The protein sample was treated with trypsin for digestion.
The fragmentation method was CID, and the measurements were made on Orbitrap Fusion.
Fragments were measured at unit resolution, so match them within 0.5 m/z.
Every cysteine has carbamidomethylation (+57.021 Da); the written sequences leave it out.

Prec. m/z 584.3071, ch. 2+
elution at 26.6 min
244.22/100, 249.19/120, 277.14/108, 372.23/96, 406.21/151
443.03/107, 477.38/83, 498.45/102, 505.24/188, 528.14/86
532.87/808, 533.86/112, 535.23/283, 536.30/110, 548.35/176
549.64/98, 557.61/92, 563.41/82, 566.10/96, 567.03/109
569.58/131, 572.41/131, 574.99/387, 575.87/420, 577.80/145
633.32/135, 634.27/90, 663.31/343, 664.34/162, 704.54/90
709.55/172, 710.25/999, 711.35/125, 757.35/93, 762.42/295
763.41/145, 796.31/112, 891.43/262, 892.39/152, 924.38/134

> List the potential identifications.
YLEVQYKPQ
Confidence in the match: 99%

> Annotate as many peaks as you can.
244.22 -> y2; 249.19 -> a2; 277.14 -> b2; 372.23 -> y3; 406.21 -> b3; 505.24 -> b4; 535.23 -> y4; 536.30 -> y4 isotope; 574.99 -> p-H2O++; 633.32 -> b5; 663.31 -> y5; 664.34 -> y5 isotope; 762.42 -> y6; 763.41 -> y6 isotope; 796.31 -> b6; 891.43 -> y7; 892.39 -> y7 isotope; 924.38 -> b7